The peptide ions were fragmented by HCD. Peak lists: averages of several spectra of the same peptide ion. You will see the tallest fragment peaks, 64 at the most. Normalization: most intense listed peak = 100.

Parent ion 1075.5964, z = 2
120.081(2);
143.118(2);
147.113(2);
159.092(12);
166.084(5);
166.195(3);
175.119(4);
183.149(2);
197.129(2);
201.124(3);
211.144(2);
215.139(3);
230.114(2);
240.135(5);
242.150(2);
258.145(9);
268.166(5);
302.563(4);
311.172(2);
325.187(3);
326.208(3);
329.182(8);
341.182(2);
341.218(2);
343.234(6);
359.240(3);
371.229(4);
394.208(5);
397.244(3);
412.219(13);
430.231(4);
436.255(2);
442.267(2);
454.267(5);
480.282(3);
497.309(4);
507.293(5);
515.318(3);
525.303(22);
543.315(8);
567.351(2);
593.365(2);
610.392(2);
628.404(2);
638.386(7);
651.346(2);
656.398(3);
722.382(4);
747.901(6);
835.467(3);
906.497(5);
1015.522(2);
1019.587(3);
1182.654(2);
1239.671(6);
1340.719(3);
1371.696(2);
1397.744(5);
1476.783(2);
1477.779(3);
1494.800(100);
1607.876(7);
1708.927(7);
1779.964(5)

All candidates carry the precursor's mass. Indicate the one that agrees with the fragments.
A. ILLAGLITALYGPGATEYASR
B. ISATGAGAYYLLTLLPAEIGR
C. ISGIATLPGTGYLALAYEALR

C; ISGIATLPGTGYLALAYEALR. Series b and y, matched ions: 1 for A, 3 for B and 22 for C.

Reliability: 99%
Annotated peaks: 1494.800: y14; 525.303: b6-18; 258.145: b3; 543.315: b6; 329.182: int. SGIA; 1607.876: y15; 1708.927: y16; 638.386: b7-18; 343.234: a4; 1239.671: y11; 747.901: y14^2; 240.135: b3-18; 268.166: int. LPG; 1397.744: y13; 1779.964: y17; 906.497: y8; 175.119: y1; 371.229: b4; 722.382: y6; 1019.587: y9; 1477.779: y14-17; 515.318: a6; 215.139: int. TL; 835.467: y7; 201.124: b2; 359.240: y3; 656.398: b7; 1340.719: y12; 1476.783: y14-18; 211.144: int. LP; 651.346: y5; 197.129: int. TL-18; 183.149: int. LP-28; 242.150: int. GIA; 628.404: a7; 1182.654: y10; 442.267: b5